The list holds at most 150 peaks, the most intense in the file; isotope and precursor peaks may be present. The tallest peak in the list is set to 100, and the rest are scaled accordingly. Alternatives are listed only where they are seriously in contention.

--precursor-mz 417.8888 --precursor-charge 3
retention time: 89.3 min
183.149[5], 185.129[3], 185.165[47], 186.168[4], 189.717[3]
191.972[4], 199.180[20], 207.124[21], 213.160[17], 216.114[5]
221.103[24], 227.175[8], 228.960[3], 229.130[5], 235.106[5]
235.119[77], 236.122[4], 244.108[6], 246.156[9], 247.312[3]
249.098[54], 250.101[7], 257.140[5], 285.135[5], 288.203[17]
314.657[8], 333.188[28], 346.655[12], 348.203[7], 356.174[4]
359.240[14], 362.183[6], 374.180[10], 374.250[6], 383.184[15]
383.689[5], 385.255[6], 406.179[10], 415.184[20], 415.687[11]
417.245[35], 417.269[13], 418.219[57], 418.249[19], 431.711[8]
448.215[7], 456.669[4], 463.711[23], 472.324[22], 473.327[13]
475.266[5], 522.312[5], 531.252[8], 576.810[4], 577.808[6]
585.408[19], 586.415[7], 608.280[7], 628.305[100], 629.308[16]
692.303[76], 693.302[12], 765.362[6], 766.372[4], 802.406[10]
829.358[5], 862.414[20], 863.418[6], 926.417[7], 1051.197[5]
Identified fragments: 333.188 y3 +TGR, 448.215 y4 +D, 692.303 y6 +PM(ox), 346.655 y6(2+), 829.358 y7 +H, 415.184 y7(2+), 926.417 y8 +P, 463.711 y8(2+), 213.160 b2 +VL, 531.252 y5-CH4SO, 628.305 y6-CH4SO, 314.657 y6-CH4SO(2+), 765.362 y7-CH4SO, 383.184 y7-CH4SO(2+), 406.179 y7-H2O(2+), 862.414 y8-CH4SO, 431.711 y8-CH4SO(2+), 185.165 a2, 348.203 IPH internal, 186.168 a2+i, 383.689 y7-CH4SO(2+)+i, 415.687 y7(2+)+i, 629.308 y6-CH4SO+i, 693.302 y6+i, 766.372 y7-CH4SO+i, 863.418 y8-CH4SO+i
Peptide: VLIPHPM(ox)DTGR
P(correct): 0.99
Competing matches: none
Formula: C54H90N16O16S | Share of listed intensity explained: 46% | Bonds covered: 6 of 10 | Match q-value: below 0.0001 | Observed mass: 1250.645 Da

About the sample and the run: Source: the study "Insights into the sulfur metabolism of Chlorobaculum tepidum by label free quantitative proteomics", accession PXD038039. The sample material stems from Chlorobaculum tepidum TLS. Conditions of this sample: material: whole cell lysate; time: 40 hours post incubation. The digestion used trypsin. The method of fragmentation was HCD.